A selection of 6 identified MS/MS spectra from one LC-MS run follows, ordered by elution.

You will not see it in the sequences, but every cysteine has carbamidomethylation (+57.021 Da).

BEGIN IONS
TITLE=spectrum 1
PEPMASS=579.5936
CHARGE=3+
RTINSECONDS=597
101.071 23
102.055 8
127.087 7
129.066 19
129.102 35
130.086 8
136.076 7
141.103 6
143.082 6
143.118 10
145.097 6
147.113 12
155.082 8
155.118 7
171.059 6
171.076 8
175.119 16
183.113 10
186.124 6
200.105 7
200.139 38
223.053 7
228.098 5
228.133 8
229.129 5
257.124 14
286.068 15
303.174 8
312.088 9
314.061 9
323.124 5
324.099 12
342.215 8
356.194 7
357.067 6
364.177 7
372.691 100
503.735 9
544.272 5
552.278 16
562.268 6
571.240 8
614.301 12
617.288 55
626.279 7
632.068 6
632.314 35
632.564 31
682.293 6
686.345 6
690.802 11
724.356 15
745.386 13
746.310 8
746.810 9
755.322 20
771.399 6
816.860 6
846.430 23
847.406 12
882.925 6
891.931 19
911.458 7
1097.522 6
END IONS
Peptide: NLEENYCRNPNGEK (confidence 0.90)
Modifications: only the fixed ones
Calculated mass: 1735.7584 Da
Measured neutral mass: 1735.759 Da
Annotated peaks:
102.055,imm(E)
129.102,y1-H2O
130.086,y1-NH3
136.076,imm(Y)
147.113,y1
200.139,a2
228.133,b2
544.272,y5
626.279,y10++
682.293,y11-NH3++
690.802,y11++
746.810,y12-NH3++
755.322,y12++

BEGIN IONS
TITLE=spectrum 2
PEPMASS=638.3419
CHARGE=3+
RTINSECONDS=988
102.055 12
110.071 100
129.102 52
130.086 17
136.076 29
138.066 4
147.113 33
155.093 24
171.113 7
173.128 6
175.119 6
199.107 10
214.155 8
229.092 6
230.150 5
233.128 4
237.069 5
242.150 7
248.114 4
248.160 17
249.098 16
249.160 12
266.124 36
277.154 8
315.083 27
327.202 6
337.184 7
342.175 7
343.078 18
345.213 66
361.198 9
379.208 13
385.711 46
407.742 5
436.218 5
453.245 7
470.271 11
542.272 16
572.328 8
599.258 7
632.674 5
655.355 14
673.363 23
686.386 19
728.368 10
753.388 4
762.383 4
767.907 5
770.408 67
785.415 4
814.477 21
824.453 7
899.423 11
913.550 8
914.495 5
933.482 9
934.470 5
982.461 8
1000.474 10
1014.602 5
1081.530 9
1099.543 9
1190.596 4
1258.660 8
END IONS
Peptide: HQLYIDETVKNNIPTK (confidence 0.99)
Modifications: none
Calculated mass: 1912.0054 Da
Measured neutral mass: 1912.004 Da
Annotated peaks:
102.055,imm(E)
110.071,imm(H)
129.102,y1-H2O
130.086,y1-NH3
136.076,imm(Y)
147.113,y1
171.113,internal PT-CO
199.107,internal PT
214.155,internal QL-CO
229.092,internal NN
230.150,y2-H2O
242.150,internal QL
248.114,b2-H2O
248.160,y2
249.098,b2-NH3
249.160,internal LY-CO
266.124,b2
277.154,internal LY
327.202,y3-H2O
342.175,internal NNI
345.213,y3
361.198,b3-H2O
379.208,b3
407.742,y7++
470.271,internal KNNI
542.272,b4
572.328,y10++
632.674,precursor-NH3+++
655.355,b5
686.386,y6
728.368,b12++
767.907,y13++
814.477,y7
824.453,y14++
899.423,b7
913.550,y8
982.461,b8-H2O
1000.474,b8
1014.602,y9
1081.530,b9-H2O
1099.543,b9
1258.660,y11

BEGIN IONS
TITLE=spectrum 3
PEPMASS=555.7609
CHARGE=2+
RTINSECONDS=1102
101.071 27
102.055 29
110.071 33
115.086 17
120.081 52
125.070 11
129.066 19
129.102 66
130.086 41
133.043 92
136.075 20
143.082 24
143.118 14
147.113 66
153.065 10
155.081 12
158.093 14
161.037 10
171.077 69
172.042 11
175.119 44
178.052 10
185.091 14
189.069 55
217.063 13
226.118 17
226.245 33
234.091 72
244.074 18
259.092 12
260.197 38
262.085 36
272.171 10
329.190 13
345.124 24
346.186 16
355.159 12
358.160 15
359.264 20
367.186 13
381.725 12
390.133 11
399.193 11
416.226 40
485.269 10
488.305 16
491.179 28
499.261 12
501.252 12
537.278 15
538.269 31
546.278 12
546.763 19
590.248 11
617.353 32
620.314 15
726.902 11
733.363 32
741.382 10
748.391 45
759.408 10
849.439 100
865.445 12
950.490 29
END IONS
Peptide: CTTMEEVLK (confidence 0.99)
Modifications: only the fixed ones
Calculated mass: 1109.5097 Da
Measured neutral mass: 1109.507 Da
Annotated peaks:
102.055,imm(E)
129.102,y1-H2O
130.086,y1-NH3
133.043,a1
147.113,y1
234.091,a2
244.074,b2-H2O
259.092,internal EE
260.197,y2
262.085,b2
345.124,b3-H2O
358.160,internal EEV
359.264,y3
390.133,internal MEE
416.226,y7-H2O++
488.305,y4
491.179,internal TMEE
546.763,precursor-H2O++
617.353,y5
748.391,y6
849.439,y7
950.490,y8

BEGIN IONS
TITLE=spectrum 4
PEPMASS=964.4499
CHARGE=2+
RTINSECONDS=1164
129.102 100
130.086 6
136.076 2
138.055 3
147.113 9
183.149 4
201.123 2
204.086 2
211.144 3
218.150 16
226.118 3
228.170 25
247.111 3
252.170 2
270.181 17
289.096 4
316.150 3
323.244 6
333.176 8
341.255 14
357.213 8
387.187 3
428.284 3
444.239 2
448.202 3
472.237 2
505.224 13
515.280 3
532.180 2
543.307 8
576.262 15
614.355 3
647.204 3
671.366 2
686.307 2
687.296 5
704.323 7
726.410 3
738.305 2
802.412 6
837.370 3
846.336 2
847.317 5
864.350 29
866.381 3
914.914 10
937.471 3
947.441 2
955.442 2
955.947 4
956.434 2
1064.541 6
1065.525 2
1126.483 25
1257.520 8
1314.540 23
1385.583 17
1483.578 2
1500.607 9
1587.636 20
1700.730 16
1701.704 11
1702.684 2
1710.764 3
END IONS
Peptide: VKLSDAGMYVCQAGDDAK (confidence 0.99)
Modifications: only the fixed ones
Calculated mass: 1926.8815 Da
Measured neutral mass: 1926.885 Da
Annotated peaks:
129.102,y1-H2O
130.086,y1-NH3
136.076,imm(Y)
147.113,y1
201.123,y2-NH3
211.144,b2-NH3
218.150,y2
228.170,b2
289.096,internal CQ
316.150,y3-NH3
323.244,b3-H2O
333.176,y3
341.255,b3
387.187,internal LSDA
428.284,b4
448.202,y4
505.224,y5
543.307,b5
576.262,y6
614.355,b6
671.366,b7
686.307,y7-H2O
687.296,y7-NH3
704.323,y7
802.412,b8
846.336,y8-H2O
847.317,y8-NH3
864.350,y8
914.914,y17++
955.442,precursor-H2O++
955.947,precursor-H2O++ iso1
1064.541,b10
1126.483,y10
1257.520,y11
1314.540,y12
1385.583,y13
1483.578,y14-NH3
1500.607,y14
1587.636,y15
1700.730,y16

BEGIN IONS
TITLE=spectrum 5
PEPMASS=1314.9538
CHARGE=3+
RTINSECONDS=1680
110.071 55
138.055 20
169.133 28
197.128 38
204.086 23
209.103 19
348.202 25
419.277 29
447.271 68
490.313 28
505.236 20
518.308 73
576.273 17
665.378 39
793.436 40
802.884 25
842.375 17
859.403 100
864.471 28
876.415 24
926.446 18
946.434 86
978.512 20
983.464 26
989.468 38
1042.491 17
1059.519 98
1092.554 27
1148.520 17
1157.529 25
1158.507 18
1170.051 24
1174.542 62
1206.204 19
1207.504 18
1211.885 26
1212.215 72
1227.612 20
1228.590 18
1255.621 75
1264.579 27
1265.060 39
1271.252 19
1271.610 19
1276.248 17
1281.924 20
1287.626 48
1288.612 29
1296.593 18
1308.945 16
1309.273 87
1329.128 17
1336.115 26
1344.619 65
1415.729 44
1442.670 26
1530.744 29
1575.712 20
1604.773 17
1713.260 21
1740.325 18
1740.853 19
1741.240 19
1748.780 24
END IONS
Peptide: VPLHAFQANNYPHDFVDCSTVDKLDLSPWASREN (confidence 0.99)
Modifications: only the fixed ones
Calculated mass: 3941.8431 Da
Measured neutral mass: 3941.840 Da
Annotated peaks:
110.071,imm(H)
169.133,a2
197.128,b2
209.103,internal HA
348.202,internal PLH
419.277,a4
447.271,b4
490.313,a5
505.236,y4
518.308,b5
576.273,y5
665.378,b6
793.436,b7
802.884,b14++
842.375,y7-NH3
859.403,y7
864.471,b8
876.415,b15++
946.434,y8
978.512,b9
983.464,b17++
989.468,y17++
1042.491,y9-NH3
1059.519,y9
1092.554,b10
1148.520,b20-H2O++
1157.529,b20++
1170.051,y20++
1174.542,y10
1211.885,y31+++
1212.215,y31+++ iso1
1255.621,b11
1264.579,b22++
1281.924,y33+++
1287.626,y11
1308.945,precursor-H2O+++
1309.273,precursor-NH3+++
1336.115,y23-NH3++
1344.619,y23++
1415.729,y12
1442.670,b25++
1530.744,y13
1575.712,y27++
1604.773,b14
1713.260,y29++
1748.780,y30++

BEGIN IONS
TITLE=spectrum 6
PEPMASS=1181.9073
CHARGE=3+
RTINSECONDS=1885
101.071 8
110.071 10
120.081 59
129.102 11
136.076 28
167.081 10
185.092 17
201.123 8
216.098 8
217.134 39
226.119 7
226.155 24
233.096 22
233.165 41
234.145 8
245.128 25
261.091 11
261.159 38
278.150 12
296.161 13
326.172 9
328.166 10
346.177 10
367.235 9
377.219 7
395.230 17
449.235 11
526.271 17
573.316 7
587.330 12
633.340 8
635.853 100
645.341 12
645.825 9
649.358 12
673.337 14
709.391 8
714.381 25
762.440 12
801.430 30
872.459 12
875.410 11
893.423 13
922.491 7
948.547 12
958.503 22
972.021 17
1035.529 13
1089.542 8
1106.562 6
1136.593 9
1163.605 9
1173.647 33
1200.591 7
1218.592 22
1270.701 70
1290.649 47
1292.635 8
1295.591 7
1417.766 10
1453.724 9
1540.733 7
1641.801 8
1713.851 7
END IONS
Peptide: FIISFGEDEAGELYFLATSYPSAYAPHGSIYK (confidence 0.90)
Modifications: none
Calculated mass: 3542.6922 Da
Measured neutral mass: 3542.700 Da
Annotated peaks:
110.071,imm(H)
120.081,imm(F)
129.102,y1-H2O
136.076,imm(Y)
233.165,a2
261.159,b2
645.825,y12++
801.430,y7
872.459,y8
1035.529,y9
1089.542,y10-NH3
1106.562,y10
1290.649,y12
1295.591,b12
1453.724,y13
1540.733,y14
1641.801,y15

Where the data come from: The protease here was trypsin. MS/MS acquired on Orbitrap Exploris 480.